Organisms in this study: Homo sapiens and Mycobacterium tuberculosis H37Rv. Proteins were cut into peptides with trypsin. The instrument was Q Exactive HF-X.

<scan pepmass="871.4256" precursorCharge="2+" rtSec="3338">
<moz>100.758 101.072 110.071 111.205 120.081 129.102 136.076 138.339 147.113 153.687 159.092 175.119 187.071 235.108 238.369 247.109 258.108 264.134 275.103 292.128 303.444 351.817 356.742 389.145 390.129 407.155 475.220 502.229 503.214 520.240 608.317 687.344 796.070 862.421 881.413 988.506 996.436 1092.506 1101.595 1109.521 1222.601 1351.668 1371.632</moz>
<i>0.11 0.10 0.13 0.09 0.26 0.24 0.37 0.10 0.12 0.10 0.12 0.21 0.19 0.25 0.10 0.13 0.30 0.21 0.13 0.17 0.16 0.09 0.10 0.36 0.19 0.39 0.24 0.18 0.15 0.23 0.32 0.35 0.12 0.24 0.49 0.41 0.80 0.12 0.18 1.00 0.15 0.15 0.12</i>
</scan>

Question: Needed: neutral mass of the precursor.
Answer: Multiplying (m/z − 1.00728) by 2 gives a neutral mass of 1740.837 Da.

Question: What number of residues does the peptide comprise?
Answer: 15 residues long.

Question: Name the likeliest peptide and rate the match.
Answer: QYDLILDGTDNFATR
Confidence in the match: near certain

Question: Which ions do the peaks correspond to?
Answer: a1 = 101.072; Imm-F = 120.081; Imm-Y = 136.076; y1 = 175.119; a2 = 264.134; b2-NH3 = 275.103; b2 = 292.128; b3-H2O = 389.145; b3-NH3 = 390.129; b3 = 407.155; b4-H2O = 502.229; b4-NH3 = 503.214; b4 = 520.240; y5 = 608.317; precursor-H2O^2 = 862.421; y8 = 881.413; y9 = 996.436; y10-NH3 = 1092.506; y10 = 1109.521; y11 = 1222.601

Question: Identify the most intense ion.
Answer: At m/z 1109.521 the ion is y10, which denotes the last 10 residues (LDGTDNFATR), charge 1+.

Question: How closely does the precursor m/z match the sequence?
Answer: We calculate m/z 871.4232, so the error is +2.7 ppm.